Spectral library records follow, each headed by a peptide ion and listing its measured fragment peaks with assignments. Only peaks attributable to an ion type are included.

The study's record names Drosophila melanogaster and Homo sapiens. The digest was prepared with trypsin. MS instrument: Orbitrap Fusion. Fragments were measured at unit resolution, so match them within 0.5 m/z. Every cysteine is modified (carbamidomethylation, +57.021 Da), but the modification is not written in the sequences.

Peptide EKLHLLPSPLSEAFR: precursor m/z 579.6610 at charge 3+
120.11 90 F immonium
157.06 47 y1-H2O
175.11 26 y1
410.22 54 y7++
416.51 28 b7++
522.25 77 y4
609.23 100 y5
610.16 36 y5 iso1
722.28 42 y6
734.31 29 b6
819.33 55 y7
Estimated probability: 0.98

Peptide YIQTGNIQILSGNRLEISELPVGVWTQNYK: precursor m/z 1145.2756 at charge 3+
136.08 52 Y immonium
249.12 100 a2
277.16 35 b2
310.17 9 y2
405.14 30 b3
406.07 10 b3 iso1
424.13 14 y3
506.01 9 b4
535.11 10 y4-NH3 or a5
552.25 14 y4
596.35 26 y10++
653.24 35 y5
654.15 10 y5 iso1
660.19 17 b6-NH3
677.15 12 b6
790.26 18 b7
839.24 38 y6
840.24 16 y6 iso1
901.46 11 b16++ or b8-NH3
918.45 9 b8
938.24 9 y7
995.39 37 y8
996.35 23 y8 iso1
1102.13 23 y19++
1191.46 64 y10
1192.43 55 y10 iso1
1202.32 25 y21++
1323.16 11 y23++
Estimated probability: 0.99

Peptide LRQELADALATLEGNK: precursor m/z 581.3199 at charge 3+
129.14 50 y1-H2O
147.12 22 y1
261.12 14 y2
318.16 23 y3
414.20 14 y8-H2O++ or b7++
447.19 22 y4
449.21 19 b8++
527.23 24 b4
560.23 20 y5
640.32 23 b5
661.19 46 y6
662.17 18 y6 iso1
711.29 16 b6
714.31 20 y7-H2O
732.27 77 y7
733.30 28 y7 iso1
826.37 63 b7
827.34 28 b7 iso1
845.41 17 y8
897.39 100 b8
898.33 30 b8 iso1
1010.46 14 b9
Estimated probability: 0.99

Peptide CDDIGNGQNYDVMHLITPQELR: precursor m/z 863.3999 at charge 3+
133.03 15 a1
136.03 7 Y immonium
157.00 5 y1-H2O
175.10 8 y1
275.99 28 b2
288.12 14 y2
373.07 9 b3-H2O
391.03 100 b3
392.00 18 b3 iso1
476.08 21 a4
504.13 10 b4
545.11 5 y4
553.73 11 y9++
561.14 6 b5
642.25 36 y5
643.22 14 y5 iso1
668.99 8 y11++
732.17 5 b7
743.29 42 y6
744.25 14 y6 iso1
856.34 39 y7
857.35 24 y7 iso1
929.07 7 y15++
957.53 34 y16++
969.46 24 y8
970.35 17 y8 iso1
1014.59 18 y17++
1043.07 80 y18++
1099.66 14 y19++
1106.48 18 y9
1107.41 11 y9 iso1
1157.14 10 y20++
1237.51 8 y10
Estimated probability: 0.99